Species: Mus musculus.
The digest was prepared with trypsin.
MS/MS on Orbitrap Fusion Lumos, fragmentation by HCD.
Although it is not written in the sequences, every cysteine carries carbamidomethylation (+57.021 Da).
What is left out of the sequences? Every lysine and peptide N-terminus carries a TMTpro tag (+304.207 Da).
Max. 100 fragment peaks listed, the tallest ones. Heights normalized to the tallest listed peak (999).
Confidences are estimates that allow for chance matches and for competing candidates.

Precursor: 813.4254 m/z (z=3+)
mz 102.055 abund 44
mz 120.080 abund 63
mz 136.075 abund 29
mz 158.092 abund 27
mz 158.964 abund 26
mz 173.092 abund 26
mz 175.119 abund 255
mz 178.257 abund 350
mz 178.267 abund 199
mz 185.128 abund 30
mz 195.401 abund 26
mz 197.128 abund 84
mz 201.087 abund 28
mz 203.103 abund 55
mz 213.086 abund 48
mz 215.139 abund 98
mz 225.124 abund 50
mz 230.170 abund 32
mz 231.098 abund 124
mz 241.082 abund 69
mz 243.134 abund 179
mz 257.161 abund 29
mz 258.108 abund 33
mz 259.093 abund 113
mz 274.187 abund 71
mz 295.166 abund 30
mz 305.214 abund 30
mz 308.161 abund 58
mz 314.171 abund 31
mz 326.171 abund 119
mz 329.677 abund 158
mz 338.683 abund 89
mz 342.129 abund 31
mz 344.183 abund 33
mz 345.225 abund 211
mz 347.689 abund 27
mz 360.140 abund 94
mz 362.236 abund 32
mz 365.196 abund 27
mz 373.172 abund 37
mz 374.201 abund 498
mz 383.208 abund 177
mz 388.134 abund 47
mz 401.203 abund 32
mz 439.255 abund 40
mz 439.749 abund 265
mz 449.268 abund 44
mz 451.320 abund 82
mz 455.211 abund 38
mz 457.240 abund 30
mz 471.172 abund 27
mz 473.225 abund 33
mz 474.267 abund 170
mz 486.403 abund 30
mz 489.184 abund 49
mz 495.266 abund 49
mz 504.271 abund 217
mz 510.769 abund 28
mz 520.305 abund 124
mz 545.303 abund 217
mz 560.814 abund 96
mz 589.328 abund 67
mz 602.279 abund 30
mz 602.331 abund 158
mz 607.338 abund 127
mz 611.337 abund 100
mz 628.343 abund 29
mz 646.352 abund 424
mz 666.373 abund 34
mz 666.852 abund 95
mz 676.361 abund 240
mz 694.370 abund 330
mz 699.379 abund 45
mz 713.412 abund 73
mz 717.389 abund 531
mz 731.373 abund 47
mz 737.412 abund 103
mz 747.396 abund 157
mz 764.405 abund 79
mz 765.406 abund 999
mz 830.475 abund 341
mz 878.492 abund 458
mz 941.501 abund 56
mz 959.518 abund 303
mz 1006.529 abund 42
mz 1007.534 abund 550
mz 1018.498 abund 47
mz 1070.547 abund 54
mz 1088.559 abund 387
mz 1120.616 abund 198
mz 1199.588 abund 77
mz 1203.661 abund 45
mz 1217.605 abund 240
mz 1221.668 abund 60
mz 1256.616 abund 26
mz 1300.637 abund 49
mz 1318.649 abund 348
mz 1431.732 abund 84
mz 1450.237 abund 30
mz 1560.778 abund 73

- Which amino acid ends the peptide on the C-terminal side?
  R, that is, arginine.

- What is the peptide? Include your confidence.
  GSASSALELTEEELATAEAVR (confident, 99%)

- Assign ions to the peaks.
  765.406 b6, 1007.534 b8, 717.389 y7, 878.492 b7, 646.352 y6, 1088.559 y10, 1318.649 y12, 830.475 y8, 694.370 b5, 959.518 y9, 175.119 y1, 676.361 b5-H2O, 1217.605 y11, 545.303 y5, 345.225 y3, 1120.616 b9, 243.134 int(LE), 474.267 y4, 747.396 b6-H2O, 607.338 b4, 520.305 b3, 231.098 int(TE), 326.171 int(ELT-H2O), 259.093 int(EE), 737.412 a6, 215.139 int(LT), 360.140 int(TEE), 1431.732 y13, 197.128 int(LT-H2O), 1199.588 y11-H2O, 1560.778 y14, 274.187 y2, 241.082 int(EE-H2O), 589.328 b4-H2O, 1221.668 b10, 941.501 y9-H2O, 203.103 int(TE-CO), 1070.547 y10-H2O, 225.124 int(LE-H2O), 489.184 int(TEEE), 1300.637 y12-H2O, 213.086 int(TE-H2O), 388.134 int(EEE), 699.379 y7-H2O, 1203.661 b10-H2O, 449.268 b2, 102.055 immonium E, 373.172 int(ATAE), 666.373 a5, 473.225 int(ELTE), 344.183 int(ELT), 362.236 b1, 401.203 int(SALE), 314.171 int(ALE), 342.129 int(TEE-H2O), 185.128 int(AL), 305.214 intact tag, 457.240 y4-NH3, 257.161 y2-NH3, 628.343 y6-H2O, 201.087 int(AE), 158.092 y1-NH3, 173.092 int(AT)